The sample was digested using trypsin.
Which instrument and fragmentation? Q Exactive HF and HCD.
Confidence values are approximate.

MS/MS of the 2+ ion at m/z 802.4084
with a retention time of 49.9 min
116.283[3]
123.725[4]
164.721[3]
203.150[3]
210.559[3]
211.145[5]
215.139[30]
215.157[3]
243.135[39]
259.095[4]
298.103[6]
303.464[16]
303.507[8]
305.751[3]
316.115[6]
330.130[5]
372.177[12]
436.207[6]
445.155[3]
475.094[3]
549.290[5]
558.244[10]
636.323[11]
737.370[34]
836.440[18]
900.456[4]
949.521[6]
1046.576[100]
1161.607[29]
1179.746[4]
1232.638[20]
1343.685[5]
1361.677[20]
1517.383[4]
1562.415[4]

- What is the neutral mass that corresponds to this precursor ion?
  That works out to 1602.802 Da: (m/z − 1.00728) × 2.

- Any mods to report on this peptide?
  None.

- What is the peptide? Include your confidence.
  LEEADPLVTSLSSDK
Estimated confidence: 99%

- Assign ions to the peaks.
  211.15 is internal PL, 215.14 is a2, 243.14 is b2, 259.10 is internal EE, 298.10 is internal EAD-H2O, 316.12 is internal EAD, 330.13 is internal EEA, 372.18 is b3, 436.21 is y4, 445.16 is internal EEAD, 549.29 is y5, 558.24 is b5, 636.32 is y6, 737.37 is y7, 836.44 is y8, 949.52 is y9, 1046.58 is y10, 1161.61 is y11, 1232.64 is y12, 1343.69 is y13-H2O, 1361.68 is y13